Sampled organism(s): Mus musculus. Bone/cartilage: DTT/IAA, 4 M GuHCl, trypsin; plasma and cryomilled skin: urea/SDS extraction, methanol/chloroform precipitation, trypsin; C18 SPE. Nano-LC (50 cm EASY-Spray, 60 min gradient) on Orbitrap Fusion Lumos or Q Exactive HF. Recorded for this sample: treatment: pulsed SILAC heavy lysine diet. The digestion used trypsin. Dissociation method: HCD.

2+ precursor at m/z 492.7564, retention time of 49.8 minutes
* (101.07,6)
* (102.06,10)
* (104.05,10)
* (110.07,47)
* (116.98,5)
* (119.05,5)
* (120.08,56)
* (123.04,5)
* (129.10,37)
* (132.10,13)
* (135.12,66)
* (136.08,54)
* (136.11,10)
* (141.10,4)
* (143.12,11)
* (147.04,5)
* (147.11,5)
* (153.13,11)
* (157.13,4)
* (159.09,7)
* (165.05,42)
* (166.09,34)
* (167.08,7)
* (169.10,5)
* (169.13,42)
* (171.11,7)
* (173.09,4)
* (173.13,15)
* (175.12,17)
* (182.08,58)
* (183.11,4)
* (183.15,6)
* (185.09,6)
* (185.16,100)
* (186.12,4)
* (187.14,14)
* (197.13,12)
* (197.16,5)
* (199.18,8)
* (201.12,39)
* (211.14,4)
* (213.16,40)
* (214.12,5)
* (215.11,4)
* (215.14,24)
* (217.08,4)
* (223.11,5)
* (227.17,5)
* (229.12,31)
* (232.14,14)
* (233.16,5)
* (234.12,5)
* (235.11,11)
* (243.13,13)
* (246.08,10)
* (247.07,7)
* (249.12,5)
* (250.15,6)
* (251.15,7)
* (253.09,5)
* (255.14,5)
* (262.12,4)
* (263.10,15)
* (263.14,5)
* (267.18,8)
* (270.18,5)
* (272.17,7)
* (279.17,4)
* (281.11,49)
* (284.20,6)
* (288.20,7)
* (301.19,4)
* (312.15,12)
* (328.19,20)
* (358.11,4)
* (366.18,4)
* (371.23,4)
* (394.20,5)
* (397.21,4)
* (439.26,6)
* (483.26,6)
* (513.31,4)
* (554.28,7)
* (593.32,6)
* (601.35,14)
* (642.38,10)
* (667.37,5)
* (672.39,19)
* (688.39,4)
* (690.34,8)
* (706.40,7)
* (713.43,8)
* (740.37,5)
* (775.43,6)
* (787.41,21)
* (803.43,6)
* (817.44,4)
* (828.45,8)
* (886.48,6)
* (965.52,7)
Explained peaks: none made
Top candidate: unknown
Precursor neutral mass: 983.498 Da